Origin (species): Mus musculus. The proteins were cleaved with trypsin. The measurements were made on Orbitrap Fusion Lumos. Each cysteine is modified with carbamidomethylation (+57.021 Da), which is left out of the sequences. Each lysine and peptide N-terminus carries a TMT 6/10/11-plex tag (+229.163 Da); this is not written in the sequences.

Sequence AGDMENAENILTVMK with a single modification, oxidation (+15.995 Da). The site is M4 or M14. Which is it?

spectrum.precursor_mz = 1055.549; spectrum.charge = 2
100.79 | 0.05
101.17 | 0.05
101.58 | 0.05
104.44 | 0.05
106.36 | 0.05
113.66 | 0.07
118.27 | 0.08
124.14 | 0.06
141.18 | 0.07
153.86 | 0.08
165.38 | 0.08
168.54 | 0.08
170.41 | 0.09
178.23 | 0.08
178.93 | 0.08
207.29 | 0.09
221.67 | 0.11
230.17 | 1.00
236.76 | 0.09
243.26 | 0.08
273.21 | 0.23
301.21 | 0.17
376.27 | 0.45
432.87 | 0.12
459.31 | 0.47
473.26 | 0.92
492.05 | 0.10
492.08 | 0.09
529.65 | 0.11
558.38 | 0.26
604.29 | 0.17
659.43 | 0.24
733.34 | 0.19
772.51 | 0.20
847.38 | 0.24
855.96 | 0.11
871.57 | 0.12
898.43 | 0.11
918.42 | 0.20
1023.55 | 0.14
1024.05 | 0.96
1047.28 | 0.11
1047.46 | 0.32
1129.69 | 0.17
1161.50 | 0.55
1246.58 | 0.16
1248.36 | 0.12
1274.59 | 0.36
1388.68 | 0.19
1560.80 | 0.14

Compatible with b8 at 1047.46, b9 at 1161.50 and b10 at 1274.59: M14. Not compatible: M4. The modification lies on M14, hence AGDMENAENILTVM[Oxidation]K.

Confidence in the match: 99%
Matched peaks: y1 +K = 376.27, b1 +A = 301.21, b3 +GD = 473.26, b4 +M = 604.29, b5 +E = 733.34, b6 +N = 847.38, b7 +A = 918.42, b8 +E = 1047.46, b9 +N = 1161.50, b10 +I = 1274.59, y2-CH4SO = 459.31, y3-CH4SO = 558.38, y4-CH4SO = 659.43, y5-CH4SO = 772.51, a1 = 273.21, a10 = 1246.58, precursor-CH4SO++ = 1023.55, whole tag = 230.17